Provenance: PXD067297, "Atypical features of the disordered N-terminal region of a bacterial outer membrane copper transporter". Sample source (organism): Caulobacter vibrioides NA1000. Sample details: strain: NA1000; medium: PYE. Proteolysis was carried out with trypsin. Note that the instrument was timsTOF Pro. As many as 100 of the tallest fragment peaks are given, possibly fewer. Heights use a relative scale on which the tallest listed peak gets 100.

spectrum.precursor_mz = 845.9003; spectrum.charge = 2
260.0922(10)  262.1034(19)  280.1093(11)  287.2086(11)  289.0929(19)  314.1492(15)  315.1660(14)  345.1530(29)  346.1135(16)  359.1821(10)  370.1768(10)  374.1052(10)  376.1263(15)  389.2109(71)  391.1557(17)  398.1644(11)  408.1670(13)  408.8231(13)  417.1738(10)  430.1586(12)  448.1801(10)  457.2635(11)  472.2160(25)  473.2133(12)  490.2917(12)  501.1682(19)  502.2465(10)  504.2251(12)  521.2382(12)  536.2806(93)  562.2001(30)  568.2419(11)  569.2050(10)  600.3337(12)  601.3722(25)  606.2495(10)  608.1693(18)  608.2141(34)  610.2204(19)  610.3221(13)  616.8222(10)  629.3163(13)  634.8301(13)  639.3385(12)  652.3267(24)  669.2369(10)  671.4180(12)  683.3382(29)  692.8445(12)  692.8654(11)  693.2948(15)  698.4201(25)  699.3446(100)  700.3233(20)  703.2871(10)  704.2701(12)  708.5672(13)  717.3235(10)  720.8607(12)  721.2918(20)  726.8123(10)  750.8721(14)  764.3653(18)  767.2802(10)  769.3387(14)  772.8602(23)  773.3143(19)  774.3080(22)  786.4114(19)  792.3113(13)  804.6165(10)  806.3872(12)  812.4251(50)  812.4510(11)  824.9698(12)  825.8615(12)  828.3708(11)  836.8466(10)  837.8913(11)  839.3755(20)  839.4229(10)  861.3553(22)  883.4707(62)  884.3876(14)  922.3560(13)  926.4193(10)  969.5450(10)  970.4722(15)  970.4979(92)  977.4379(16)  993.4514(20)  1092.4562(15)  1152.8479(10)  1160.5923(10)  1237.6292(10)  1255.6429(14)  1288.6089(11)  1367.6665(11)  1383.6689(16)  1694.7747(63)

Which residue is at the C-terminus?
Arginine (R).

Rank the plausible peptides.
FC(cam)QGDLSALYFDVR - 99%

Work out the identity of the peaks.
699.3446 y(5)
536.2806 y(4)
970.4979 y(8)
389.2109 y(3)
883.4707 y(7)
812.4251 y(6)
608.2141 b(5)
683.3382 y(12)-H2O++
861.3553 b(8)-H2O
721.2918 b(6)
1383.6689 y(12)
1255.6429 y(11)
408.1670 a(3)
704.2701 b(6)-NH3
280.1093 a(2)
1237.6292 y(11)-H2O
703.2871 b(6)-H2O

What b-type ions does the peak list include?
b5 and b6.

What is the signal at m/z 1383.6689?
m/z 1383.6689: y(12), the last 12 residues (QGDLSALYFDVR), charge 1+.

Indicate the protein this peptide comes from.
Isoleucine--tRNA ligase (ileS, Q9AAA5), residues 758 to 771.

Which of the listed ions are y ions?
y3, y4, y5, y6, y7, y8, y11 and y12.